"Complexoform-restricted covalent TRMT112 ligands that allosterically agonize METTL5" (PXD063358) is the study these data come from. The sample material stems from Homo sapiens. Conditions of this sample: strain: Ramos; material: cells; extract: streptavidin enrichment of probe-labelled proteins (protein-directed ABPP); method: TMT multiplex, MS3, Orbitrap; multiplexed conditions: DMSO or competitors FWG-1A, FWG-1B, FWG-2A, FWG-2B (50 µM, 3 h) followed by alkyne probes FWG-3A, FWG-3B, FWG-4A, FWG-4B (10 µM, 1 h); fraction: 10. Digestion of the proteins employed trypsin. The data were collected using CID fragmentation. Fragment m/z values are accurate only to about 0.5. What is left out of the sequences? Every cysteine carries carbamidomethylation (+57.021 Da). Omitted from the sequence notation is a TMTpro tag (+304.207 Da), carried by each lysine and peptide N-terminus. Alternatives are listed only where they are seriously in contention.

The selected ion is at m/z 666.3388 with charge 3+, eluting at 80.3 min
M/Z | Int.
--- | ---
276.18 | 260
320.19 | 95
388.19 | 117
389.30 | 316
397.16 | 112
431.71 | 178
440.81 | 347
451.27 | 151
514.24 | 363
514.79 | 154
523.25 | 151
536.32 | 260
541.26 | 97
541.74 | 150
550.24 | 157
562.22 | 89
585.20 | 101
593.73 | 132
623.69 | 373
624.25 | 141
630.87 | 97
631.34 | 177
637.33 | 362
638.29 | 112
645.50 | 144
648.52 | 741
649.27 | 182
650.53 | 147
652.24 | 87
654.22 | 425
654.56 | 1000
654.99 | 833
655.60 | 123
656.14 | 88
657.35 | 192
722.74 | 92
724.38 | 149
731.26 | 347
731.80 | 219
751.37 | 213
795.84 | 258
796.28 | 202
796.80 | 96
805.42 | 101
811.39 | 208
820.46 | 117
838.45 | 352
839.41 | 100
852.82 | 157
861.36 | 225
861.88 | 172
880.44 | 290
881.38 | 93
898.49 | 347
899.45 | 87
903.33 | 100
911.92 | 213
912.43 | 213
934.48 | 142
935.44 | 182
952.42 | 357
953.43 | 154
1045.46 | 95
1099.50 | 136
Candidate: AFNSSSFNSNTFLTR (prob. 99%)
Modified residues: only the fixed ones; Monoisotopic mass: 1995.9975 Da; Error: -1.5 ppm; Share of listed intensity explained: 44%; Bond coverage: 10 of 14; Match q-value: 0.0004; From protein: Ran GTPase-activating protein 1 (RANGAP1, P46060); Residues: 501-515; Taxon: Homo sapiens; Precursor neutral mass: 1995.995 Da; Residues the ladder does not order: A1-S4, N10-T11
Peak annotations: 276.18 y2 | 389.30 y3 | 514.24 b7-H2O++ | 523.25 b2 or b7++ | 536.32 y4 | 550.24 y9++ | 593.73 y10++ | 623.69 b9++ | 637.33 y5 or b3 | 724.38 b4 | 731.26 b11++ | 751.37 y6 | 795.84 b12-H2O++ | 811.39 b5 or y14++ | 838.45 y7 | 839.41 y7 13C | 861.36 b13++ | 880.44 b6-H2O | 898.49 b6 | 899.45 b6 13C | 911.92 b14++ | 935.44 y8-NH3 | 952.42 y8 | 953.43 y8 13C | 1045.46 b7 | 1099.50 y9